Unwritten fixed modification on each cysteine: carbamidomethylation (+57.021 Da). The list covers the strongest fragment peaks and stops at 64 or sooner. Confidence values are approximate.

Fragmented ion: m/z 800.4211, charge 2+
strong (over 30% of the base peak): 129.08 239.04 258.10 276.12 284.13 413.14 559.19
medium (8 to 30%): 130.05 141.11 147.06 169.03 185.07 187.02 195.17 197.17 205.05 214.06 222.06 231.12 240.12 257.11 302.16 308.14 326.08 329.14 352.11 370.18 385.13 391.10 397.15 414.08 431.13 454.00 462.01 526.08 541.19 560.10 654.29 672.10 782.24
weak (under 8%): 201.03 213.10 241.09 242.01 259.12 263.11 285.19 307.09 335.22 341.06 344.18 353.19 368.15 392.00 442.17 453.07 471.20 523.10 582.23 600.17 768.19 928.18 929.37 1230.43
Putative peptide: KQITEAGEALPADEK [firm, 99%]
Molecular formula: C68H114N18O26 | Mass error: +7.8 ppm | Bonds covered: 10 of 14 | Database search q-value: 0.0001 | Measured neutral mass: 1598.828 Da | Residues whose order the peaks leave open: K1-Q2, G7-L10
What each peak is: 559.19 y5 | 129.08 y1-H2O | 258.10 y2-H2O | 276.12 y2 | 239.04 b2-H2O | 147.06 y1 | 391.10 y3 | 560.10 y5 isotope | 541.19 y5-H2O | 257.11 b2 | 462.01 y4 | 370.18 b3 | 654.29 b6-NH3 or y6-H2O | 352.11 b3-H2O | 929.37 y9 | 600.17 b5 | 471.20 b4 | 1230.43 y12 | 582.23 b5-H2O | 392.00 y3 isotope | 453.07 b4-H2O

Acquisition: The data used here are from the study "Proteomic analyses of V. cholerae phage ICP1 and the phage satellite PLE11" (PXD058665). Species listed for the study: Vibrio cholerae O1 biovar El Tor str. N16961 and Vibrio phage ICP1_2006_E. The sample: strain: ICP1_2006_Dha_E deltaCRISPR deltacas2-3; material: purified ICP1 virions; genotype: PLE-negative host; treatment: infection with ICP1_2006_Dha_E deltaCRISPR deltacas2-3 at MOI 2.5. Digestion of the proteins employed trypsin. Run on Orbitrap Fusion Lumos, fragmented with HCD. Expect fragment mass errors of up to 0.5 m/z.